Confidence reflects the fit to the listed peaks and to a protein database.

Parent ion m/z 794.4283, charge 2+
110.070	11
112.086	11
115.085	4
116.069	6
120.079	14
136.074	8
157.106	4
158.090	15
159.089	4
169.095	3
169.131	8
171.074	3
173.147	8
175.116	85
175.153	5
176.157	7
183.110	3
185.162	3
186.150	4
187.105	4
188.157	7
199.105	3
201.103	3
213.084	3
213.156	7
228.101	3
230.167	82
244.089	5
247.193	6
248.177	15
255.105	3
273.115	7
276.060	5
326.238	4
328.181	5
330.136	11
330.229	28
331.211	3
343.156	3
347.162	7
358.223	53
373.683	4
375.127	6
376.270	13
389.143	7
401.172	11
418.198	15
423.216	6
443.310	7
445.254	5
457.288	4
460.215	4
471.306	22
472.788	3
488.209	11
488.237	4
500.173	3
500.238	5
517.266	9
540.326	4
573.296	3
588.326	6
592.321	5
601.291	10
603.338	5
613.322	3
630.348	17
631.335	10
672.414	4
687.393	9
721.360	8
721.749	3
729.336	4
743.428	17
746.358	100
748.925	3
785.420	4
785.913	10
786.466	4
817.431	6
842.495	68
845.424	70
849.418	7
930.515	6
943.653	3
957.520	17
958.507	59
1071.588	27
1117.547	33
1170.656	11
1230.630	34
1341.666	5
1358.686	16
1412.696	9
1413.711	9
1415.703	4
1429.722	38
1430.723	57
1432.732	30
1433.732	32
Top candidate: [TMT6plex]-QLC[Carbamidomethyl]DVILVAGDR
Est. probability: 0.99
Modifications: a TMT 6/10/11-plex tag on the N-terminus and carbamidomethylation on C3
Monoisotopic mass: 1586.8653 Da
Precursor mass error: -14.6 ppm
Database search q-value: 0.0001
Protein match: Kelch-like 5 (Klhl5, Q6PFE1)
Measured neutral mass: 1586.842 Da
Assignments:
175.116 → y1+
347.162 → y3+
418.198 → y4+
517.266 → y5+
630.348 → y6+
743.428 → y7+
842.495 → y8+
957.520 → y9+
1117.547 → y10+
1230.630 → y11+
358.223 → b1+
471.306 → b2+
631.335 → b3+
746.358 → b4+
845.424 → b5+
958.507 → b6+
1071.588 → b7+
1170.656 → b8+
157.106 → y1-H2O+
158.090 → y1-NH3+
273.115 → y2-NH3+
330.136 → y3-NH3+
401.172 → y4-NH3+
500.238 → y5-NH3+
613.322 → b3-H2O+
729.336 → b4-NH3+
330.229 → a1+
443.310 → a2+
603.338 → a3+
817.431 → a5+
930.515 → a6+
785.420 → precursor-H2O++
785.913 → precursor-NH3++
185.162 → internal-VI-CO
213.156 → internal-VI
244.089 → internal-AGD
276.060 → internal-C[Carbamidomethyl]D
326.238 → internal-VIL
328.181 → internal-DVI
343.156 → internal-VAGD
375.127 → internal-C[Carbamidomethyl]DV
389.143 → internal-LC[Carbamidomethyl]D
488.209 → internal-LC[Carbamidomethyl]DV
112.086 → immonium R-NH3
230.167 → tag ion

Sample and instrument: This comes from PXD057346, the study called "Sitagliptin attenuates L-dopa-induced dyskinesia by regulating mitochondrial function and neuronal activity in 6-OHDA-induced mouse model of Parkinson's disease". The sample comes from Mus musculus. Experimental condition: run type: fraction series; material: striatum; mixed conditions: vehicle + L-dopa and sitagliptin + L-dopa; fraction: fraction 01. Protein digestion was performed with trypsin. Instrument used: Orbitrap Exploris 240. Fragmentation used: HCD.